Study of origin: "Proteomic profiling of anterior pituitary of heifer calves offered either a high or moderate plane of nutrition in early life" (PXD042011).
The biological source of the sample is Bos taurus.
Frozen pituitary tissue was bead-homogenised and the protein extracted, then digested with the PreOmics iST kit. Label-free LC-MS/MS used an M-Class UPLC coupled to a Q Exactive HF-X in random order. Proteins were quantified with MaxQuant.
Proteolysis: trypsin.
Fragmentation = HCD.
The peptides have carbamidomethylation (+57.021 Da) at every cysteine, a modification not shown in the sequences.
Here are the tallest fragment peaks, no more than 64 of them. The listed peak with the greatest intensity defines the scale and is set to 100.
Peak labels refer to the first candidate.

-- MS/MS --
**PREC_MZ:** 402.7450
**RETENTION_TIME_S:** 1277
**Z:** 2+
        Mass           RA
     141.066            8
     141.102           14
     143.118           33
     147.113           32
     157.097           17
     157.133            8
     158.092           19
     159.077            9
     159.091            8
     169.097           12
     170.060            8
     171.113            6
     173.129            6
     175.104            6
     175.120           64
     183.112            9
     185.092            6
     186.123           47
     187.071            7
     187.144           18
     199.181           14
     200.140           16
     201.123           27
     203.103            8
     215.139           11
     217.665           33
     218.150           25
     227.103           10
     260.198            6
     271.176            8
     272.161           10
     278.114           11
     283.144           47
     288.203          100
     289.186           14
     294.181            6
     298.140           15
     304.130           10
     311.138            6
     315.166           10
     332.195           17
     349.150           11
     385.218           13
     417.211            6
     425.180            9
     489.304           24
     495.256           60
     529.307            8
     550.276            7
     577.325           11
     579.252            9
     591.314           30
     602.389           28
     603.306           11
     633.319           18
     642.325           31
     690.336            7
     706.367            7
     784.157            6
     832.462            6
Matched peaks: y(1) 147.11 | y(6) 602.39 | y(2)-NH3 201.12 | y(2) 218.15 | y(5) 489.30 | y(2)-H2O 200.14 | y(3) 289.19 | y(3)-NH3 272.16 | b(2) 203.10 | y(3)-H2O 271.18 | b(2)-H2O 185.09
Assignment: TTISIAAK (confidence 95%)
Monoisotopic mass: 803.4753 Da
Explained intensity: 19%
Cleavages seen: 5 of 7
Neutral mass: 803.475 Da